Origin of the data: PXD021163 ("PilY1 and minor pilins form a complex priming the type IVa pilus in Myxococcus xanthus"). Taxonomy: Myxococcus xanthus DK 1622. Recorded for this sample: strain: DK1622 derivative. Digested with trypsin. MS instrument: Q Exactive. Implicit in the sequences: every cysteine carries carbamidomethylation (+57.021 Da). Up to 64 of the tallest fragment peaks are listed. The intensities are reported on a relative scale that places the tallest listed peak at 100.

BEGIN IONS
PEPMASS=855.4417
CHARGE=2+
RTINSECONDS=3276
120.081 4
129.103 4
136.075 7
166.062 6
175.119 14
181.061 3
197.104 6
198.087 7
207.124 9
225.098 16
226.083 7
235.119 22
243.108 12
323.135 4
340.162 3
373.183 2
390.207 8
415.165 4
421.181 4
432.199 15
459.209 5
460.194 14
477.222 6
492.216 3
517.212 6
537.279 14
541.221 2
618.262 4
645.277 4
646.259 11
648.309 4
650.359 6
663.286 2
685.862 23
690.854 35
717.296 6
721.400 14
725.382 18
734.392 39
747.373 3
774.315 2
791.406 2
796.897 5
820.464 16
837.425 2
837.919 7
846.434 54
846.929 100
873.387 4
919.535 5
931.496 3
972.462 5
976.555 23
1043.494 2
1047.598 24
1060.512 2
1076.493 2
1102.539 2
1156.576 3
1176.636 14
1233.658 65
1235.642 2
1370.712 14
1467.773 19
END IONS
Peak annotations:
immonium F: 120.08
y1: 175.12
int. PH-CO: 207.12
b2-H2O: 225.10
b2-NH3: 226.08
int. PH: 235.12
b2: 243.11
b3-NH3: 323.14
b3: 340.16
y3-NH3: 373.18
y3: 390.21
int. PHGE: 421.18
b4-H2O: 459.21
b4-NH3: 460.19
b4: 477.22
int. PHGEA: 492.22
b5-NH3: 517.21
y4: 537.28
b6-H2O: 645.28
b6-NH3: 646.26
y5: 650.36
b6: 663.29
y13 2+: 685.86
b7-NH3: 717.30
y6: 721.40
y14-H2O 2+: 725.38
y14 2+: 734.39
b8-NH3: 774.32
y15 2+: 791.41
y7: 820.46
p-H2O 2+: 846.43
p-NH3 2+: 846.93
b9-NH3: 873.39
y8: 919.54
b10-NH3: 972.46
y9: 976.56
b11-NH3: 1043.49
y10: 1047.60
b11: 1060.51
b12-NH3: 1156.58
y11: 1176.64
y12: 1233.66
y13: 1370.71
y14: 1467.77
Leading candidate: QNPHGEAGVVAIFSQR (confidence 0.99)
Modifications: none | Elemental formula: C74H116N24O23 | Calculated monoisotopic mass: 1708.8645 Da | Mass error: +2.5 ppm | Share of listed intensity explained: 84% | Backbone bonds with an ion: 14 of 15 | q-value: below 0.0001 | Protein: UDP-glucose 4-epimerase (galE, Q1D6M2) | Taxon: Myxococcus xanthus | Precursor neutral mass: 1708.869 Da